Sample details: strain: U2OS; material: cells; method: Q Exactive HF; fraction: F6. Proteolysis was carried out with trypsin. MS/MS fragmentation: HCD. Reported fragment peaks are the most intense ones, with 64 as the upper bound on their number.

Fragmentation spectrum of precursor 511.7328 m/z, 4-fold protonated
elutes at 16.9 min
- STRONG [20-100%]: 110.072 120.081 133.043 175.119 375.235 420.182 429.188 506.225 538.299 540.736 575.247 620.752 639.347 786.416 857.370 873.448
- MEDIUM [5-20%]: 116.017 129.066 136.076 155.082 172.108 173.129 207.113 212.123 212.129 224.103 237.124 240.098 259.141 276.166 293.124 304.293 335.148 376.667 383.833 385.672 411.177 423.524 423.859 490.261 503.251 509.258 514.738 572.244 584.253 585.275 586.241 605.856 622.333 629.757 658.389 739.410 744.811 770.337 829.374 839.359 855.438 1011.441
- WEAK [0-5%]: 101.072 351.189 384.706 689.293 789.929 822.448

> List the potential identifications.
RGHGTC[Carbamidomethyl]TSPGC[Carbamidomethyl]SFTYVTR - secure

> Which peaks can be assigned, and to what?
110.072 imm. H; 120.081 imm. F; 133.043 imm. C(cam); 136.076 imm. Y; 155.082 int PG; 175.119 y1; 259.141 y2-NH3; 276.166 y2; 335.148 b6²⁺; 351.189 b3; 375.235 y3; 376.667 b7-H2O²⁺; 384.706 y6-H2O²⁺; 385.672 b7²⁺; 420.182 b8-H2O²⁺; 429.188 b8²⁺; 506.225 b10²⁺; 509.258 b5; 538.299 y4; 585.275 y10-H2O²⁺; 586.241 b11²⁺; 620.752 b12-H2O²⁺; 629.757 b12²⁺; 639.347 y5; 744.811 b14-H2O²⁺; 770.337 b7; 786.416 y6; 829.374 a8; 839.359 b8-H2O; 855.438 y7-H2O; 857.370 b8; 873.448 y7; 1011.441 b10